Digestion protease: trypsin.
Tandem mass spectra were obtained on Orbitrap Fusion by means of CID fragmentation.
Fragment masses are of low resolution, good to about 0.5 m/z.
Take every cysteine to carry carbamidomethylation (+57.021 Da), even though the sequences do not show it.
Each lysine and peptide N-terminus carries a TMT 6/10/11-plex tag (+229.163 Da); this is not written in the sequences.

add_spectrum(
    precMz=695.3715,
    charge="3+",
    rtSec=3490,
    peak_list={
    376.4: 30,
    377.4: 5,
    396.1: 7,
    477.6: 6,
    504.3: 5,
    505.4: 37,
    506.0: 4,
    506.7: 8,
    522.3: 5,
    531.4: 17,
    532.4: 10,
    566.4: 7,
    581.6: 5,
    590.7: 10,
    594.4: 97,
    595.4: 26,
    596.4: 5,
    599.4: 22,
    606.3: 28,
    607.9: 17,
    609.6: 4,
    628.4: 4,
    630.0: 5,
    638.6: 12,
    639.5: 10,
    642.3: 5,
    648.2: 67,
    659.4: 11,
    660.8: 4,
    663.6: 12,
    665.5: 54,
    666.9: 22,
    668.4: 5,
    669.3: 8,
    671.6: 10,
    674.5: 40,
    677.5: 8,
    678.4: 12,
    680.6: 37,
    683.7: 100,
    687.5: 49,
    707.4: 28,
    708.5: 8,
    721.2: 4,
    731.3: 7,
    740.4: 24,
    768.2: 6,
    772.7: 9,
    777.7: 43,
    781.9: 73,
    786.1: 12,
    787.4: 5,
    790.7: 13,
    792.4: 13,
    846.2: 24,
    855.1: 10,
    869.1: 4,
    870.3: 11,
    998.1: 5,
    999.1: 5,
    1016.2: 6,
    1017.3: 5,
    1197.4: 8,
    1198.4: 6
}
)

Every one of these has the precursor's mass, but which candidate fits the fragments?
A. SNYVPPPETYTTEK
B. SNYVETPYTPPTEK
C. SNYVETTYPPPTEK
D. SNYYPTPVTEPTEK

SNYVPPPETYTTEK, option A.

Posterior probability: 0.99
Peak identities: 376.4 is y1 | 505.4 is y2 | 606.3 is y3 | 707.4 is y4 | 599.4 is y8^2 | 648.2 is y9^2 | 594.4 is b3 | 607.9 is b9^2 | 855.1 is b13^2 | 680.6 is b10-H2O^2 | 846.2 is b13-H2O^2 | 566.4 is a3 | 790.7 is b12^2 or b5 | 377.4 is y1 13C | 595.4 is b3 13C | 708.5 is y4 13C